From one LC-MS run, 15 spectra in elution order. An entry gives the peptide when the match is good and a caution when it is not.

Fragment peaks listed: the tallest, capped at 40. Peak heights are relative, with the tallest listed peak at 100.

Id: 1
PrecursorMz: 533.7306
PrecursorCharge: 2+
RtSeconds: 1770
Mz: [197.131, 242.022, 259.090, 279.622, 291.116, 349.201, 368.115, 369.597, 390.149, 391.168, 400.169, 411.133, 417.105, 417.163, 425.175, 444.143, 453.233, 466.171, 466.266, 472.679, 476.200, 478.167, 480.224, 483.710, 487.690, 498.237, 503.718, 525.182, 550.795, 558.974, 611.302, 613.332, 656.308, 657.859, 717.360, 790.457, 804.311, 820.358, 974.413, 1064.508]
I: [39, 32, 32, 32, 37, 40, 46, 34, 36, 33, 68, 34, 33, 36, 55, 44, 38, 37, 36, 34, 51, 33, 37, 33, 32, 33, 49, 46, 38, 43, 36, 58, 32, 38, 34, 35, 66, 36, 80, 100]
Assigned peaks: no assignments
Putative peptide: no peptide assigned
Neutral mass: 1065.447 Da

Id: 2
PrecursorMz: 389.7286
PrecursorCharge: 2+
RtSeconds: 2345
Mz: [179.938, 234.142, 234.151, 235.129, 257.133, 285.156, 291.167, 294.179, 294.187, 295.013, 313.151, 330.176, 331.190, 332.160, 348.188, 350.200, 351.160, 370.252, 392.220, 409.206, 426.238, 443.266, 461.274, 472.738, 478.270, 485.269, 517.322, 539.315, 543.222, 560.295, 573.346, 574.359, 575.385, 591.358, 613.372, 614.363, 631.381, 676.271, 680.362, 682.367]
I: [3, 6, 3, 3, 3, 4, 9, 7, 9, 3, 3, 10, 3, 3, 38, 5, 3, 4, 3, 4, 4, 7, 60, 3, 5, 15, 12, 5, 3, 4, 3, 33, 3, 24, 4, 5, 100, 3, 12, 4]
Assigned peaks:
291.167  y(3)
348.188  y(4)
461.274  y(5)
574.359  y(6)
631.381  y(7)
330.176  y(4)-H2O
443.266  y(5)-H2O
613.372  y(7)-H2O
Putative peptide: FGLLGGSK
Est. probability: 0.99
Elemental formula: C36H59N9O10 | Calculated mass: 777.4385 Da | Species: Homo sapiens | Neutral mass: 777.443 Da

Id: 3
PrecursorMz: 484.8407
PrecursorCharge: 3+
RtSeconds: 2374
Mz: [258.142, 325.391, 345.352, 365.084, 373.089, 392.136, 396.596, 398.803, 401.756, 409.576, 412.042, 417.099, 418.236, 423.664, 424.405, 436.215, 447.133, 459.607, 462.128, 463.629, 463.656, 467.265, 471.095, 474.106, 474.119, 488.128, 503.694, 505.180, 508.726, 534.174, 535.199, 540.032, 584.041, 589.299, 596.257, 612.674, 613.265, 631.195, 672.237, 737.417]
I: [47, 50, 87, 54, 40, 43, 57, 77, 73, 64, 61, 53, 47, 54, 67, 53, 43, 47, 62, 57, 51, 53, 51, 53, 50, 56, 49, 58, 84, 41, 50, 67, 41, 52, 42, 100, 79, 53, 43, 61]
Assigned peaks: no assignments
Putative peptide: unknown
Neutral mass: 1451.500 Da

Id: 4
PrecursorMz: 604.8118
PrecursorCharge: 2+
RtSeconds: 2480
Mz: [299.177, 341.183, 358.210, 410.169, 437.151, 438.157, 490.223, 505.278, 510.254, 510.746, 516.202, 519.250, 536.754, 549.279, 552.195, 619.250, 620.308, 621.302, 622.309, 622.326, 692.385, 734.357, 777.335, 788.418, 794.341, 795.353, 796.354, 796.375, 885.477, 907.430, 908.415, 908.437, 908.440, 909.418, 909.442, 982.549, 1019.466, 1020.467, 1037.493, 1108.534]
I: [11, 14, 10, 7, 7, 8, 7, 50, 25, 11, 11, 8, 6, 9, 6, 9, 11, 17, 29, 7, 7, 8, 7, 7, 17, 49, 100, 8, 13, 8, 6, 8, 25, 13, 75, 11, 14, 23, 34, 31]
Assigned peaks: no assignments
Putative peptide: unknown
Neutral mass: 1207.609 Da

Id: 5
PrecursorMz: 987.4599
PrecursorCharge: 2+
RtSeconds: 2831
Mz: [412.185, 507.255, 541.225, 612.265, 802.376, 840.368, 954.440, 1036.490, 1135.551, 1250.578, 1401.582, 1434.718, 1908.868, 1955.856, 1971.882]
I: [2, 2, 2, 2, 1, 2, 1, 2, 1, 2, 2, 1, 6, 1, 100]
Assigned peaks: no assignments
Putative peptide: no peptide assigned
Neutral mass: 1972.905 Da

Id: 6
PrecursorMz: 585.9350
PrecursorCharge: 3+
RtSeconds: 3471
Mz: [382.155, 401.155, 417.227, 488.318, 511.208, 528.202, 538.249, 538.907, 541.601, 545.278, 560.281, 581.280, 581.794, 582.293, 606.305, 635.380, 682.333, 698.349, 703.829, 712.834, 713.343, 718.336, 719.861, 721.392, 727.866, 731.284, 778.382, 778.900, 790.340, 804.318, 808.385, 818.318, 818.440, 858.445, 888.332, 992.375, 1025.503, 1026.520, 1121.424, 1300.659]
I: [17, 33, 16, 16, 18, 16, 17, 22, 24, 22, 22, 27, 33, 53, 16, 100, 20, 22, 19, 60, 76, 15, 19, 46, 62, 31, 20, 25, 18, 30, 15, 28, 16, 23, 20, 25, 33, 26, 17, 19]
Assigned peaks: no assignments
Putative peptide: unassigned
Neutral mass: 1754.783 Da

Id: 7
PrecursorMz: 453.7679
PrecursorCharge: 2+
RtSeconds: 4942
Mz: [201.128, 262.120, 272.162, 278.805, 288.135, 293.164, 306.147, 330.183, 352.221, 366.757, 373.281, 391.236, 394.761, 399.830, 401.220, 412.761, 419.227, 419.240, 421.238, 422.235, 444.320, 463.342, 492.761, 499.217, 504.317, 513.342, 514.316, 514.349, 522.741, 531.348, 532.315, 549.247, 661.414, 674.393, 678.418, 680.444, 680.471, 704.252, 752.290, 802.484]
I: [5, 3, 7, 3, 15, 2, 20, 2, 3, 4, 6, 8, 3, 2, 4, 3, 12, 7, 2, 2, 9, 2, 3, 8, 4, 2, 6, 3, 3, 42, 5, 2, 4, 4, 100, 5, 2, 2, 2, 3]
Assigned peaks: no assignments
Putative peptide: not identified
Neutral mass: 905.521 Da

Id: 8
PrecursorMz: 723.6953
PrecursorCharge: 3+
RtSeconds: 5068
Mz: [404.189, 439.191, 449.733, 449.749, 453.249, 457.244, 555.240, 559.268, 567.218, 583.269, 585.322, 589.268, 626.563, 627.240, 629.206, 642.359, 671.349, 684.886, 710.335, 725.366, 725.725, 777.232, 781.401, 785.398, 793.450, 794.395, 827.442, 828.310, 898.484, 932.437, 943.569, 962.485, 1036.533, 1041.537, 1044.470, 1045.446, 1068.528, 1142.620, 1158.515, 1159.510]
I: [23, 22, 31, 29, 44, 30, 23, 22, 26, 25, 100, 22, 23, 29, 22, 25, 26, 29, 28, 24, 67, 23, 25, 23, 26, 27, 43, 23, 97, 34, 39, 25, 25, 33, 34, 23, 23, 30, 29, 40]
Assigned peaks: no assignments
Putative peptide: unassigned
Neutral mass: 2168.064 Da

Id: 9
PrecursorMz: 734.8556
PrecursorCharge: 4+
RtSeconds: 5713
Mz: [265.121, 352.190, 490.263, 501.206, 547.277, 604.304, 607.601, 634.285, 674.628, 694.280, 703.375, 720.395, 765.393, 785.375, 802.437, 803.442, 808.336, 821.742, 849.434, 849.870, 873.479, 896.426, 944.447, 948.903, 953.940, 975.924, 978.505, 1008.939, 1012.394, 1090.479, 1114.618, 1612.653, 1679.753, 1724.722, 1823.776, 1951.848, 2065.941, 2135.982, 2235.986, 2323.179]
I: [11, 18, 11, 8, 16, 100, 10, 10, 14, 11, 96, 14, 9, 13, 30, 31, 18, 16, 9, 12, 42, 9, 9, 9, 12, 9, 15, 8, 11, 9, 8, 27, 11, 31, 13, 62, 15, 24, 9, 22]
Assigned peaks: no assignments
Putative peptide: unknown
Neutral mass: 2935.393 Da

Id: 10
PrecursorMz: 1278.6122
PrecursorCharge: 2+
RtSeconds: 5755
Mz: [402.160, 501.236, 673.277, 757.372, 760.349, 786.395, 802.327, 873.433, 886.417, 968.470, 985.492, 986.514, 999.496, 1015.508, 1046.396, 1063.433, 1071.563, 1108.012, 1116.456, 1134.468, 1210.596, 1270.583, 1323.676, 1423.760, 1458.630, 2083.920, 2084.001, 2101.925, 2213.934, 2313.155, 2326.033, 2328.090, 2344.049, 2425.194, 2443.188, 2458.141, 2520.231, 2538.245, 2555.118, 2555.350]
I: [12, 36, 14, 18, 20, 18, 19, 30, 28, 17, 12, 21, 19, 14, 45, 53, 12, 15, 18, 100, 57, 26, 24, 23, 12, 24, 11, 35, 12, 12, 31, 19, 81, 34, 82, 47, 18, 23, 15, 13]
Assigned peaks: no assignments
Putative peptide: none found
Neutral mass: 2555.210 Da

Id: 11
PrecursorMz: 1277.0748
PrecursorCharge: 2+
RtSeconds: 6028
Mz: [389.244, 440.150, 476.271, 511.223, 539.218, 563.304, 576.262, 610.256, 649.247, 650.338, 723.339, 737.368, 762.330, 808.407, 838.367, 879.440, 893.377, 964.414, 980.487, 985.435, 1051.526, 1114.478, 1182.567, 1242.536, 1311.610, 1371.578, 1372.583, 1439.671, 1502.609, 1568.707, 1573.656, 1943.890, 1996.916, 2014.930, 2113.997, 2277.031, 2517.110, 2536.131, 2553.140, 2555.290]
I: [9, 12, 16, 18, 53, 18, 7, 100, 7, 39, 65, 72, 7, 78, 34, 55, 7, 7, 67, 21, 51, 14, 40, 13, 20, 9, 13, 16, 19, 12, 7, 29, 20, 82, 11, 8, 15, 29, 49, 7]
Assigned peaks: no assignments
Putative peptide: unknown
Neutral mass: 2552.135 Da

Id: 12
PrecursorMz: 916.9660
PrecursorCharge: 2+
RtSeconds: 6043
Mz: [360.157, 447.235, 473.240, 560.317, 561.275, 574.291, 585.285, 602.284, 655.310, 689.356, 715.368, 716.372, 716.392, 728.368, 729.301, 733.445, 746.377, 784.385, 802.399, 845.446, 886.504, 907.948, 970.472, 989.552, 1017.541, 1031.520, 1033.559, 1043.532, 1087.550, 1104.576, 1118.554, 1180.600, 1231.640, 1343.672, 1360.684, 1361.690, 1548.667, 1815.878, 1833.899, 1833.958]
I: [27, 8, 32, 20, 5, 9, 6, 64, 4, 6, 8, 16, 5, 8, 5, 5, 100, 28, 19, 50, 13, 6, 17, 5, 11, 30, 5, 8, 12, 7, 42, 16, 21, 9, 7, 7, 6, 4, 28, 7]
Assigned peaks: no assignments
Putative peptide: none found
Neutral mass: 1831.917 Da

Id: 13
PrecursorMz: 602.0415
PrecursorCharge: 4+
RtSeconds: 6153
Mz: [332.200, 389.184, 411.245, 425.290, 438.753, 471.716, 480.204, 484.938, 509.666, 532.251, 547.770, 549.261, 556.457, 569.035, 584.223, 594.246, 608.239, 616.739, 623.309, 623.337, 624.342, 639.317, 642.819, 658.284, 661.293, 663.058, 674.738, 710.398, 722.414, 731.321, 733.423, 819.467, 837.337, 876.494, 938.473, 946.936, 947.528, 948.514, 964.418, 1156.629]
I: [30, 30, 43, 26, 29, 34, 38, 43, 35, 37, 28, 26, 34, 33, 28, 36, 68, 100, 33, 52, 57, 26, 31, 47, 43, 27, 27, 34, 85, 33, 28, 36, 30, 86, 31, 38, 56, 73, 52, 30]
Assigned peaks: no assignments
Putative peptide: not identified
Neutral mass: 2404.137 Da

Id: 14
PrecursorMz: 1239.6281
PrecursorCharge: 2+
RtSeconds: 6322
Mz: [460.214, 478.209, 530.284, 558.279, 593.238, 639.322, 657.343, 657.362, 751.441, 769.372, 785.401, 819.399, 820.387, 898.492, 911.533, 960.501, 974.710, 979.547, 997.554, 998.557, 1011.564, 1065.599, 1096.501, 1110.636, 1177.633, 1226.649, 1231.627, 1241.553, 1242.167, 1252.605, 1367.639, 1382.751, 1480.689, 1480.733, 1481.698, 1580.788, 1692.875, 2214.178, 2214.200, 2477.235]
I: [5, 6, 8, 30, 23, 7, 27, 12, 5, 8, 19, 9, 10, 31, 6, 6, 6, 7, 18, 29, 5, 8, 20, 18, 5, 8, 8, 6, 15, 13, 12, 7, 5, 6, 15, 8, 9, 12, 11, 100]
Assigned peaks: no assignments
Putative peptide: no peptide assigned
Neutral mass: 2477.242 Da
Several fragments fit a peptide of similar m/z: SEVELVQLVIDGVNYLIDC(+71.04)ER, charge 2, m/z 1239.12; its peaks: y(3) 478.209, b(5) 558.279, y(4) 593.238, b(6) 657.343, b(7) 785.401, y(6) 819.399, b(8) 898.492, b(9) 997.554, b(10) 1110.636, y(10) 1252.605

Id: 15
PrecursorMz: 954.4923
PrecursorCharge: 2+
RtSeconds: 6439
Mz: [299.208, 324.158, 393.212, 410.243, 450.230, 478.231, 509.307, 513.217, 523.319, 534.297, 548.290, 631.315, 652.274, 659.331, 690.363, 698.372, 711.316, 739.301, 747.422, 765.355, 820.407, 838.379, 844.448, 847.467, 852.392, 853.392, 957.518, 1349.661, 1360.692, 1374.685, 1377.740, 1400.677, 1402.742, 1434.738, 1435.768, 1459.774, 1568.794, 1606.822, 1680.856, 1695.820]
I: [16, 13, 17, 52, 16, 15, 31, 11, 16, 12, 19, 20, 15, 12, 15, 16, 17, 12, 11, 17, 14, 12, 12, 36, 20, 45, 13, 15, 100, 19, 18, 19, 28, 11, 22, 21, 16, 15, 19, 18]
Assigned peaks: no assignments
Putative peptide: no peptide assigned
Neutral mass: 1906.970 Da

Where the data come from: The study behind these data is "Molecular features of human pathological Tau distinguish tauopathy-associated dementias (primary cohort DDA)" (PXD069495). Sample: Homo sapiens. The sample: material: cerebral cortex; clinical group: chronic traumatic encephalopathy; extract: sarkosyl-insoluble fraction. Cleaved with trypsin. The mass spectrometer used for acquisition was timsTOF Pro.